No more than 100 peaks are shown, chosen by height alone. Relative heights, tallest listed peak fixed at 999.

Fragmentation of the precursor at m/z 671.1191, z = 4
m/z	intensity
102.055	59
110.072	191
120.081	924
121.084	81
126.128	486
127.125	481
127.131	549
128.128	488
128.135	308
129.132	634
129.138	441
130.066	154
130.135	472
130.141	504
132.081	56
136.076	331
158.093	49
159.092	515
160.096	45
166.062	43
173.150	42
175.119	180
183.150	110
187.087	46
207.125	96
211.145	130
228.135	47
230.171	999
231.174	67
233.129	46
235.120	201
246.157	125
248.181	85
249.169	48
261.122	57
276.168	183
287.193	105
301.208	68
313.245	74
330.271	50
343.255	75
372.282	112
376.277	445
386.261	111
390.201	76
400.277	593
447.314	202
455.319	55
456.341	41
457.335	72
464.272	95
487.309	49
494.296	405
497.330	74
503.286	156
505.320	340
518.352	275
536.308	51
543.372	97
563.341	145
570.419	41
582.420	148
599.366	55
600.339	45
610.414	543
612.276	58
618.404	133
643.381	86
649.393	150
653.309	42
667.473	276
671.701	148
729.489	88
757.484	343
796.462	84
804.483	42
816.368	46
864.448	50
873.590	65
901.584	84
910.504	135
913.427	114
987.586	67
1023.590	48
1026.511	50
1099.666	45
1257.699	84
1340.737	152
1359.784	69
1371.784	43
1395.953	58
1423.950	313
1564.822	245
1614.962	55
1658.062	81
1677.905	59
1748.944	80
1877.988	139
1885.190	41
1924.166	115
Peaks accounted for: 376.277 -> y1+ +K[+229.1629] | 505.320 -> y2+ +E | 618.404 -> y3+ +L | 804.483 -> y4+ +W | 301.208 -> b1+ +[+229.1629]-A | 464.272 -> b2+ +Y | 563.341 -> b3+ +V | 864.448 -> b5+ +WD | 1564.822 -> b9+ | 1677.905 -> b10+ +L | 1748.944 -> b11+ +A | 1877.988 -> b12+ +E | 487.309 -> y2-H2O+ | 102.055 -> imm(E) | 136.076 -> imm(Y) | 159.092 -> imm(W) | 230.171 -> tag ion | 126.128 -> reporter | 127.125 -> reporter | 127.131 -> reporter | 128.128 -> reporter | 128.135 -> reporter | 129.132 -> reporter | 129.138 -> reporter | 130.135 -> reporter | 130.141 -> reporter | 160.096 -> imm(W) iso1 | 231.174 -> tag ion iso1
Top candidate: [+229.1629]-AYVWDNNK[+229.1629]DLAEWLEK[+229.1629]
Probability correct: 0.99
Monoisotopic mass: 2680.4469 Da | Observed mass: 2680.447 Da

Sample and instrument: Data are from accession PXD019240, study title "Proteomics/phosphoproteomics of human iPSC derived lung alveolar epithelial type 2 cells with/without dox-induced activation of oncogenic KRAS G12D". Sample organism: Homo sapiens. Recorded for this sample: strain: iPSC line with NKX2-1 GFP and SFTPC tdTomato reporters; material: iPSC-derived alveolar epithelial type 2 cells; genotype: doxycycline-inducible KRAS G12D in AAVS1; extract: whole proteome; tmt mix: doxycycline vs vehicle. The proteins underwent trypsin digestion. Data were collected on Q Exactive HF-X. The software merged each recognised isotope cluster into one peak at charge 1.